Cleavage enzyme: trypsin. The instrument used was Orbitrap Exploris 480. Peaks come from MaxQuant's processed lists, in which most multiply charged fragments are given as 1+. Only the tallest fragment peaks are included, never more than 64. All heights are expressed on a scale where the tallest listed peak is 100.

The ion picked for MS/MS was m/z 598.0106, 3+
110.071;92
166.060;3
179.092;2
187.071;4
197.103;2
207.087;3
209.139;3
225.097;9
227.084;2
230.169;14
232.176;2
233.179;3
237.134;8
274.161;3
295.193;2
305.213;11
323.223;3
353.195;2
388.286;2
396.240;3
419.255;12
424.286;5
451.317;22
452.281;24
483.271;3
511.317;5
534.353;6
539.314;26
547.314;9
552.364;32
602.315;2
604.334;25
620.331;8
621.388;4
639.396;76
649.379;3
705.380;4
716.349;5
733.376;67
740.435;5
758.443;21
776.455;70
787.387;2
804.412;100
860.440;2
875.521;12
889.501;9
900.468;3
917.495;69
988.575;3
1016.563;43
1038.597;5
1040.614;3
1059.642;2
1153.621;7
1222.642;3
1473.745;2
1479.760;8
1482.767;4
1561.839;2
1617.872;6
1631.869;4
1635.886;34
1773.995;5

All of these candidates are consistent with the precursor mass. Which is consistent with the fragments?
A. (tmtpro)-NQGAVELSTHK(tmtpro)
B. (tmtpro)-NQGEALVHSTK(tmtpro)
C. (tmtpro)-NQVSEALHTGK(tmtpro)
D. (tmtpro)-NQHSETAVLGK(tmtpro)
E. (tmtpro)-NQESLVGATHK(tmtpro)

(tmtpro)-NQGEALVHSTK(tmtpro), choice B.

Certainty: high, 99%
Ions assigned: b(5) = 804.41, immonium H = 110.07, y(3) = 639.40, y(4) = 776.46, b(6) = 917.50, b(4) = 733.38, b(7) = 1016.56, y(2) = 552.36, b(3) = 604.33, y(1) = 451.32, y(4)-18 = 758.44, b(1) = 419.26, y(5) = 875.52, intact tag = 305.21, internal HS = 225.10, a(6) = 889.50, b(2) = 547.31, internal VH = 237.13, b(8) = 1153.62, y(2)-18 = 534.35, b(4)-17 = 716.35, a(4) = 705.38, y(3)-18 = 621.39, internal GE = 187.07, internal HS-18 = 207.09, b(9)-18 = 1222.64, b(6)-17 = 900.47, internal VH-28 = 209.14, a(7) = 988.58, b(5)-17 = 787.39, y(7) = 1059.64, internal HS-28 = 197.10